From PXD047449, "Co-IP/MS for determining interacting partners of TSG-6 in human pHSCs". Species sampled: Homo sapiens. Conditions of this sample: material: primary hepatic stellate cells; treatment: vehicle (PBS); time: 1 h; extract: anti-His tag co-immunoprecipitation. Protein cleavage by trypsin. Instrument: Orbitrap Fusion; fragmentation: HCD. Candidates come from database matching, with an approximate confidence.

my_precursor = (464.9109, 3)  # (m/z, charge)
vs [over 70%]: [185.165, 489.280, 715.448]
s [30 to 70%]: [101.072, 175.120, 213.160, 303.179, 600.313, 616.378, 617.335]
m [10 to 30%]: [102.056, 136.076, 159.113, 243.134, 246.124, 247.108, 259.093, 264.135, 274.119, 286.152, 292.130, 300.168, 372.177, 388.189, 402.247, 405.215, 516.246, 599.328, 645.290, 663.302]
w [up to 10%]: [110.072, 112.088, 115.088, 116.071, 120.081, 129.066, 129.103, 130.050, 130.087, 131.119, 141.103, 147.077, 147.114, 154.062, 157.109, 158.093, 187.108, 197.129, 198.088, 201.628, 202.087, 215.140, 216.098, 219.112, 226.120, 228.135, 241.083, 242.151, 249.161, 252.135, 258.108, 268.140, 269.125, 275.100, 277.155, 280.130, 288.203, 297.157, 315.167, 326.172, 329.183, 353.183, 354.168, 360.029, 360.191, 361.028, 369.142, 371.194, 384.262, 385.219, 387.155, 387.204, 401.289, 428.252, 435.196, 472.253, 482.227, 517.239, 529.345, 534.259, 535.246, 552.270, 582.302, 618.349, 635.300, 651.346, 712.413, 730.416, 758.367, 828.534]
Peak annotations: y1 +R = 175.12, y2 +Q = 303.18, y3 +V = 402.25, y3^2 = 201.63, y4 +S = 489.28, y5 +Q = 617.34, b2 +QY = 292.13, b3 +L = 405.22, b4 +E = 534.26, b5 +E = 663.30, y1-H2O = 157.11, y1-NH3 = 158.09, y2-NH3 = 286.15, y3-NH3 = 385.22, y4-NH3 = 472.25, y5-H2O = 599.33, y5-NH3 = 600.31, y5-H2O^2 = 300.17, y6-H2O = 712.41, b2-H2O = 274.12, b2-NH3 = 275.10, b3-H2O = 387.20, b3-NH3 = 388.19, b4-H2O = 516.25, b5-H2O = 645.29, b6-H2O = 758.37, a1 = 101.07, a2 = 264.14, int. SV-CO = 159.11, int. SV = 187.11, int. QS-H2O = 198.09, int. LE-CO = 215.14, int. QS = 216.10, int. VQ = 228.14, int. EE-H2O = 241.08, int. LQ = 242.15, int. LE = 243.13, int. YL-CO = 249.16, int. EE = 259.09, int. YL = 277.16, int. QSV-H2O = 297.16, int. QSV = 315.17, int. LQS = 329.18, int. ELQ-H2O = 353.18, int. LEE-H2O = 354.17, int. ELQ = 371.19, int. LEE = 372.18, int. LQSV = 428.25, immonium E = 102.06, immonium R-NH3 = 112.09, immonium Y = 136.08
Proposed peptides:
1. QYLEELQSVQR: 0.99
Modified residues: none
Monoisotopic mass: 1391.7045 Da
Bonds covered: 9 of 10
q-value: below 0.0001
Protein match: Myosin phosphatase Rho-interacting protein (MPRIP, Q6WCQ1)
Location: 808-818
Protein's organism: Homo sapiens
Residues the ladder does not order: Q1-Y2